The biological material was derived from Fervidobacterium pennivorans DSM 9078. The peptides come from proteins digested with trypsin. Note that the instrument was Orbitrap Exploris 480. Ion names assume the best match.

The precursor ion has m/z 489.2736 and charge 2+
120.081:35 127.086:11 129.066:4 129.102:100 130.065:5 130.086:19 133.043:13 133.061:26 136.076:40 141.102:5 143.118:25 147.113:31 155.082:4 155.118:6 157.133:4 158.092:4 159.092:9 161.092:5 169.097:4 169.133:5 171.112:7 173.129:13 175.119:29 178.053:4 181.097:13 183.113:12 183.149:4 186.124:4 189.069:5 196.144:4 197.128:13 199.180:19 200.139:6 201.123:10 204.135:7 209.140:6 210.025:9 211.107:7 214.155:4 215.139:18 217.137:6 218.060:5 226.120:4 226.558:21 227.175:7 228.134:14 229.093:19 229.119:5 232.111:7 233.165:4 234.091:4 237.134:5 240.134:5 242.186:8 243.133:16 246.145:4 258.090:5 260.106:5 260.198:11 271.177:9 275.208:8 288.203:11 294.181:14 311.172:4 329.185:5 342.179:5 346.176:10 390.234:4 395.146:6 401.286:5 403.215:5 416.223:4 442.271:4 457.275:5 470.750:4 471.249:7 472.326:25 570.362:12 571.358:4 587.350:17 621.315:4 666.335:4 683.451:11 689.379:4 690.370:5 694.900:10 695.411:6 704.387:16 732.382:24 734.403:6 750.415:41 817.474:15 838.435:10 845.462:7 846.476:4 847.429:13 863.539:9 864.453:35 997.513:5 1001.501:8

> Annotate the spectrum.
y1 175.119; y2 288.203; y3 401.286; y4 472.326; y5 587.350; y5++ 294.181; y6 750.415; y7 864.453; b2 228.134; y1-NH3 158.092; y2-NH3 271.177; y7-NH3 847.429; b2-NH3 211.107; a2 200.139; imm(Y) 136.076

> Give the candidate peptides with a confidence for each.
- INYDALIR: 0.99

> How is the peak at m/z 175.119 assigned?
m/z: 175.119 | Ion: y1 | Description: the last residue (R), charge 1+

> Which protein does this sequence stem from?
ABC-type dipeptide transport system, periplasmic component (Ferpe_0761, H9UBI5), residues 381 to 388.

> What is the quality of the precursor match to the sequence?
Theoretical m/z 489.2744; mass error -1.6 ppm.

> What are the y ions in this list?
y1, y2, y3, y4, y5, y6 and y7.